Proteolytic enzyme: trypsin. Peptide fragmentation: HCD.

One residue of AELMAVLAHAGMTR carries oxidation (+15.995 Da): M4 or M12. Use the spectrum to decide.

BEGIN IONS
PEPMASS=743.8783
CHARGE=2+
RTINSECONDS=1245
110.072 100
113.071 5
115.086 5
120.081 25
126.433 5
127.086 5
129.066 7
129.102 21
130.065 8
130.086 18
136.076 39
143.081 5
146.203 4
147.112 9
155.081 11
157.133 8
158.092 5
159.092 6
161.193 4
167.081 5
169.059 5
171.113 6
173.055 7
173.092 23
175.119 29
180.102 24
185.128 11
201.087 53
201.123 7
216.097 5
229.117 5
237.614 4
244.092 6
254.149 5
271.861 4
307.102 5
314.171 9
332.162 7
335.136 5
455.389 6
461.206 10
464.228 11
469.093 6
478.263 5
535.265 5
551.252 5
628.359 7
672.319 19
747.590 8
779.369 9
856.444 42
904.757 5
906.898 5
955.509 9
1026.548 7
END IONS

Localization to M4 is in line with y4 at 464.228, y6 at 672.319 and y8 at 856.444; localization to M12 is not. M4 bears the modification, and the peptide is AELM[+15.9949]AVLAHAGMTR.

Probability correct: 99%
Assignments: 110.07 (immonium H); 129.07 (internal-AG); 157.13 (internal-LA-28); 158.09 (y1-17); 171.11 (internal-AV); 173.09 (a2); 175.12 (y1); 185.13 (internal-LA); 201.09 (b2); 314.17 (b3); 332.16 (internal-LM[+15.9949]A); 461.21 (b4); 464.23 (y4); 478.26 (y9^2); 535.27 (y5); 672.32 (y6); 856.44 (y8); 955.51 (y9); 1026.55 (y10)